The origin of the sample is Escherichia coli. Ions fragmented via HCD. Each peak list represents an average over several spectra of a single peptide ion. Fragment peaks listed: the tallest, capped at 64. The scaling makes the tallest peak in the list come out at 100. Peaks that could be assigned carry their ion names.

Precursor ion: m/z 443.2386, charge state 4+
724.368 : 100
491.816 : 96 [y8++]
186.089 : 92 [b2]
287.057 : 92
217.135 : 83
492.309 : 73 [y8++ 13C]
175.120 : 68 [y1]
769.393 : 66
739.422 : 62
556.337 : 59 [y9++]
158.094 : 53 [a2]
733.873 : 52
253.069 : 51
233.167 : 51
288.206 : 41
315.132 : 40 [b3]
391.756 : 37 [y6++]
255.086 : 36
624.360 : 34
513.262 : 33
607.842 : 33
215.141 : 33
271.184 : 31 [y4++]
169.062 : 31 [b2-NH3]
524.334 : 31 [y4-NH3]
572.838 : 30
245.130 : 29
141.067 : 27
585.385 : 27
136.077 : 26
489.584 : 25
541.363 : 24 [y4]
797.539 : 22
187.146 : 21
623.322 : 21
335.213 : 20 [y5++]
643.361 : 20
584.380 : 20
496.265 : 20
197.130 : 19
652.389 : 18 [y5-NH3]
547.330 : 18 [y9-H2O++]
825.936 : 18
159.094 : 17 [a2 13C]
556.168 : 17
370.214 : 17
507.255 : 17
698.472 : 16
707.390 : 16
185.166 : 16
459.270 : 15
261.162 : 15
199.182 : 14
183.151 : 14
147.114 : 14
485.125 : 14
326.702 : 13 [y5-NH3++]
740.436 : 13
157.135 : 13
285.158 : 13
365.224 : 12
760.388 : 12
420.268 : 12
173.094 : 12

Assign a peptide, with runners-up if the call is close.
NAELAC(cam)EVTLQPLRR
Certainty: 99%

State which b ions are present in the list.
b2 and b3.